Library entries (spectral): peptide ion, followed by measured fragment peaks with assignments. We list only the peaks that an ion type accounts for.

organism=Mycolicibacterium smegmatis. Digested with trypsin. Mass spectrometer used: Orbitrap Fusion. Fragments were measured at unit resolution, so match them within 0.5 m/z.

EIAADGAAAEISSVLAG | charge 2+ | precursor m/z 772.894
* m=129.11 h=137 <y2-H2O>
* m=147.08 h=292 <y2>
* m=215.14 h=664 <a2>
* m=243.19 h=360 <b2>
* m=260.10 h=168 <y3>
* m=296.18 h=392 <b3-H2O>
* m=314.19 h=234 <b3>
* m=367.18 h=207 <b4-H2O>
* m=385.44 h=331 <b4>
* m=482.29 h=174 <b5-H2O>
* m=500.35 h=145 <b5>
* m=539.29 h=238 <b6-H2O>
* m=557.23 h=116 <b6>
* m=600.30 h=128 <a7>
* m=610.26 h=368 <b7-H2O>
* m=611.28 h=132 <b7-H2O isotope>
* m=628.30 h=313 <b7>
* m=629.20 h=144 <b7 isotope>
* m=681.39 h=206 <b8-H2O>
* m=699.40 h=330 <b8>
* m=700.23 h=152 <b8 isotope>
* m=752.40 h=216 <b9-H2O>
* m=770.41 h=408 <b9>
* m=881.46 h=223 <b10-H2O>
* m=882.35 h=136 <b10-H2O isotope>
* m=899.42 h=1000 <b10>
* m=900.45 h=263 <b10 isotope>
* m=1012.53 h=241 <b11>
Match confidence: secure, 99%